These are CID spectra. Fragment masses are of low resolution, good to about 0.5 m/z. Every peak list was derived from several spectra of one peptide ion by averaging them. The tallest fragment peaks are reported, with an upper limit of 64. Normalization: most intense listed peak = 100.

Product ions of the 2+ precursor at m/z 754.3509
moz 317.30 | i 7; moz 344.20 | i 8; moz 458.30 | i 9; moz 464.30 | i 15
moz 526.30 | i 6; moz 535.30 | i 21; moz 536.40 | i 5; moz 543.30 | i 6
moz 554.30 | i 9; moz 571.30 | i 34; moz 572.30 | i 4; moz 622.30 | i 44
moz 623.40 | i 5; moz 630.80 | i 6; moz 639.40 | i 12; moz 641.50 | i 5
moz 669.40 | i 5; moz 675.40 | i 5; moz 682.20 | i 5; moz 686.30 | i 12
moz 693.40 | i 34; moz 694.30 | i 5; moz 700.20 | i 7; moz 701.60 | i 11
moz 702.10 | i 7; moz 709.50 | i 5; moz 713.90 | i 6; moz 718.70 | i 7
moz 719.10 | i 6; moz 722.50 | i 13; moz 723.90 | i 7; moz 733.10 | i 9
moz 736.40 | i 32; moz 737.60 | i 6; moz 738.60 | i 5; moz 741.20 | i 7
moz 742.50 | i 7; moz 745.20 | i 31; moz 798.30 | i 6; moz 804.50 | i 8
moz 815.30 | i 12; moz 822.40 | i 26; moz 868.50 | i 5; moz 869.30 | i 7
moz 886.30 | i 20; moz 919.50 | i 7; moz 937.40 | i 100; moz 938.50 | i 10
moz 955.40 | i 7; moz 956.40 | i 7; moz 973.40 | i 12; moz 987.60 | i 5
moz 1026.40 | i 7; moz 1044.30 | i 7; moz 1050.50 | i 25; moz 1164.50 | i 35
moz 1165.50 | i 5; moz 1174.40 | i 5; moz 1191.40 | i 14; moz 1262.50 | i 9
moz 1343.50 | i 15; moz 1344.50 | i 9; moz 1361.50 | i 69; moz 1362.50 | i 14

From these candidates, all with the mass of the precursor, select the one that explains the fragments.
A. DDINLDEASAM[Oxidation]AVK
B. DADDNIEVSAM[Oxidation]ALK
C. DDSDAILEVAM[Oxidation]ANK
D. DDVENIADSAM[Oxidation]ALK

Answer: A (DDINLDEASAM[Oxidation]AVK). Matched fragment ions of the b and y series: 21 for A, 1 for B, 2 for C and 4 for D.

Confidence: very strong
Peak assignments:
y9	937.40
b13	1361.50
y6	622.30
y11	1164.50
y7	693.40
b5	571.30
precursor-H2O(2+)	745.20
y8	822.40
y10	1050.50
y5	535.30
b8	886.30
b13-H2O	1343.50
y4	464.30
b13+i	1362.50
b11	1191.40
b9	973.40
b6	686.30
b7	815.30
y12(2+)	639.40
y9+i	938.50
b12	1262.50
b4	458.30
b5-NH3	554.30
b3	344.20
y8-H2O	804.50
y3	317.30
y9-H2O	919.50
b8-NH3	869.30
b10	1044.30
b10-H2O	1026.40
b9-NH3	956.40
b9-H2O	955.40
b7-NH3	798.30
a5	543.30
y6+i	623.40
b6-NH3	669.40
y11+i	1165.50
b8-H2O	868.50
y7+i	694.30
b11-NH3	1174.40
y5+i	536.40
y7-H2O	675.40
b5+i	572.30